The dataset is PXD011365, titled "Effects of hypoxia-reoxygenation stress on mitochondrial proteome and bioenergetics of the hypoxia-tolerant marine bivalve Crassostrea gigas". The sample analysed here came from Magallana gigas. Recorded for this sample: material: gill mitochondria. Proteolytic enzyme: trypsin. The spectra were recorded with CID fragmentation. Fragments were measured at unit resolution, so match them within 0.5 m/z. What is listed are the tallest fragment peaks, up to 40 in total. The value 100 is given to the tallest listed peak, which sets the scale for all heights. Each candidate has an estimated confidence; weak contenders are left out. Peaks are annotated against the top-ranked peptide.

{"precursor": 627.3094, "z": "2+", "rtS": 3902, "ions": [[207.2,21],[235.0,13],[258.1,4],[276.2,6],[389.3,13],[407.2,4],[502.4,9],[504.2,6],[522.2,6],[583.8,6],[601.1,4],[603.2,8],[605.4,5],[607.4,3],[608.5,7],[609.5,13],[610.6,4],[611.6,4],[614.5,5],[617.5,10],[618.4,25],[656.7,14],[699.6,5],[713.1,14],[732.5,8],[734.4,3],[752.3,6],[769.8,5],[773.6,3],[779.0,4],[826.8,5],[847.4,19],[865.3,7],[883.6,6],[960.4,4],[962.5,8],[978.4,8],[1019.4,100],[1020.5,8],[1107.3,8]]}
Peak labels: 276.2 = y2 | 389.3 = y3 | 502.4 = y4 | 732.5 = y6 | 962.5 = y8 | 1019.4 = y9 | 583.8 = y10²⁺ | 235.0 = b2 | 407.2 = b4 | 522.2 = b5 | 752.3 = b7 | 865.3 = b8 | 978.4 = b9 | 1107.3 = b10 | 258.1 = y2-H2O | 504.2 = b5-H2O | 603.2 = b6-H2O | 734.4 = b7-H2O | 960.4 = b9-H2O | 207.2 = a2 | 847.4 = y7 or b8-H2O | 618.4 = precursor-H2O²⁺ | 1020.5 = y9 13C
Peptide: SFGDDVMLLEK - high, 99%
Modifications: none
Formula: C55H88N12O19S
Calculated mass: 1252.6009 Da
Precursor mass error: +2.6 ppm
Bonds covered: 9 of 10
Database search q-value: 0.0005